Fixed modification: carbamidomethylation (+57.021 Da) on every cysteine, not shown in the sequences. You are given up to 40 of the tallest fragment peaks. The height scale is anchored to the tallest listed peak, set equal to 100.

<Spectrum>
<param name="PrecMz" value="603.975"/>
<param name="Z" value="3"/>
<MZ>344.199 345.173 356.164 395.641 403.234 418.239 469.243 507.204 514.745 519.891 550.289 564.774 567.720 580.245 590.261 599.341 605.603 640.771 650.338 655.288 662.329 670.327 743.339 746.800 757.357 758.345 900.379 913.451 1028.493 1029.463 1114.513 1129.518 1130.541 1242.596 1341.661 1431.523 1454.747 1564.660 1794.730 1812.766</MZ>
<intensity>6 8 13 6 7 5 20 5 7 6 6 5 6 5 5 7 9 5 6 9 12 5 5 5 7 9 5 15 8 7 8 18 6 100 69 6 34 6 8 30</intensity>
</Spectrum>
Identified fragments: 418.239 -> y3 +RDK, 670.327 -> y5 +HD, 757.357 -> y6 +S, 913.451 -> y8 +GV, 1028.493 -> y9 +D, 514.745 -> y9++, 1129.518 -> y10 +T, 1242.596 -> y11 +I, 1341.661 -> y12 +V, 1454.747 -> y13 +I, 356.164 -> b3 +[-17.0265]-QLM, 469.243 -> b4 +I, 662.329 -> y12-H2O++, 344.199 -> internal MIV
Best match: [-17.0265]-QLMIVITDGVSHDRDK (0.99)
Modified residues: cyclisation to pyroglutamate on the N-terminus | Elemental formula: C77H128N22O26S | Calculated monoisotopic mass: 1808.9091 Da | Matched intensity: 63% | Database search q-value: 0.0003 | Observed mass: 1808.903 Da | Stretches of unproven order: Q1-M3, G9-V10, H12-D13, R14-K16

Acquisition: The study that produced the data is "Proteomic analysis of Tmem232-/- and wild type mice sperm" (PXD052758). The sample was obtained from Mus musculus. Cleavage enzyme: trypsin. Which instrument? timsTOF Pro. Peaks come from MaxQuant's processed lists, in which most multiply charged fragments are given as 1+.